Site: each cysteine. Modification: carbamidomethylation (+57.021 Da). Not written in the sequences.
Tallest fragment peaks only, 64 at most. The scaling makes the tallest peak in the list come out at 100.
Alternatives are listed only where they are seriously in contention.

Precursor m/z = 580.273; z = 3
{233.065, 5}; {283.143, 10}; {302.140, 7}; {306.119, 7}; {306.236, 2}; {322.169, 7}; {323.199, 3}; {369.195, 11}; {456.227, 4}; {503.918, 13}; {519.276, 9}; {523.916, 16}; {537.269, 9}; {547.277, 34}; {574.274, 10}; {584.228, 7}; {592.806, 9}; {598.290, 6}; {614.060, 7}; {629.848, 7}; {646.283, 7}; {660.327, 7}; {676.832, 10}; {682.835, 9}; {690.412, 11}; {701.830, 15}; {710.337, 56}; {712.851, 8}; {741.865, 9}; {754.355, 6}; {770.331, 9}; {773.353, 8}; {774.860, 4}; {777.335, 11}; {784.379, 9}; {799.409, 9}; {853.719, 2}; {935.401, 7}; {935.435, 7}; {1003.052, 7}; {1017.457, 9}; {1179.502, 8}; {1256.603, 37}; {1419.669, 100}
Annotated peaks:
547.277 → y9++
1256.603 → y10+
1419.669 → y11+
710.337 → y11++
646.283 → b5+
701.830 → y11-NH3++
774.860 → y12-H2O++
574.274 → parent-H2O+++
Suggested sequence: ATFYYTANDRVDFR (0.60)
Measured neutral mass: 1737.797 Da

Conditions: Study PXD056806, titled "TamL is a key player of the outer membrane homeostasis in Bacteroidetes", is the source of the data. Sampled organism(s): Flavobacterium johnsoniae. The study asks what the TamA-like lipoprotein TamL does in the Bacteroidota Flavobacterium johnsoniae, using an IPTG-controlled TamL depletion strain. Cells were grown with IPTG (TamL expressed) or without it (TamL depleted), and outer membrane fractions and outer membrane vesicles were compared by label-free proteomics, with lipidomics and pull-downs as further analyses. Sample details: medium: CYE medium. Protein digestion was performed with trypsin. Data acquired on timsTOF Pro.